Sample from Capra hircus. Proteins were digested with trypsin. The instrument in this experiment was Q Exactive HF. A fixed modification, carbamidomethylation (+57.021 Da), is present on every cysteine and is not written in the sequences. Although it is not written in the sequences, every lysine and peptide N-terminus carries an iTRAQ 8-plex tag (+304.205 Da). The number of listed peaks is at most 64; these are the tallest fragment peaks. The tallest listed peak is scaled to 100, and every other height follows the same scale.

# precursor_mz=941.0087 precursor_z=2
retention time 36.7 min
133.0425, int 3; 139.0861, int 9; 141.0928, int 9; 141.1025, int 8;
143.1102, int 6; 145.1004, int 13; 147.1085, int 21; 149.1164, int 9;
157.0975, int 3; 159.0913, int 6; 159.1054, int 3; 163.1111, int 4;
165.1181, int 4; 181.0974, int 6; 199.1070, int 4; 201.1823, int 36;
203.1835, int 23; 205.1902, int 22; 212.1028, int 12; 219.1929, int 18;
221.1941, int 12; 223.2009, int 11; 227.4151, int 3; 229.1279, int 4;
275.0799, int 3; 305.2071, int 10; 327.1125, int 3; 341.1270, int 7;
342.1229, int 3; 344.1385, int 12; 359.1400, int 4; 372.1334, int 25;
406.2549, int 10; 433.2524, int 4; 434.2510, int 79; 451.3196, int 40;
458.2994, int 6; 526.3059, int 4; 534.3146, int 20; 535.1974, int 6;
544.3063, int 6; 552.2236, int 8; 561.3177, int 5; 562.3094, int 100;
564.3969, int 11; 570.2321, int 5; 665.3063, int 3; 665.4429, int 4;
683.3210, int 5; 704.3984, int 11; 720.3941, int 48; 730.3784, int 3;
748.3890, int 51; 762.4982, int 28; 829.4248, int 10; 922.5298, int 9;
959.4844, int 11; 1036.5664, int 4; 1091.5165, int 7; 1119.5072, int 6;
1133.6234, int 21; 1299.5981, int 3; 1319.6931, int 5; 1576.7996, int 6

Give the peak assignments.
451.3196: y1 +K | 564.3969: y2 +I | 665.4429: y3 +T | 762.4982: y4 +P | 922.5298: y5 +C | 1036.5664: y6 +N | 1133.6234: y7 +P | 1319.6931: y8 +W | 434.2510: b1 +E | 562.3094: b2 +Q | 748.3890: b3 +W | 959.4844: b5 +PN | 1119.5072: b6 +C | 544.3063: b2-18 | 730.3784: b3-18 | 1299.5981: b8-18 | 406.2549: a1 | 534.3146: a2 | 720.3941: a3 | 1091.5165: a6 | 181.0974: int PT-18 | 199.1070: int PT | 212.1028: int PN | 275.0799: int NC | 372.1334: int PNC | 570.2321: int PNCPT | 133.0425: immonium C(cam) | 159.0913: immonium W

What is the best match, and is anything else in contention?
1. EQWPNCPTIK 99%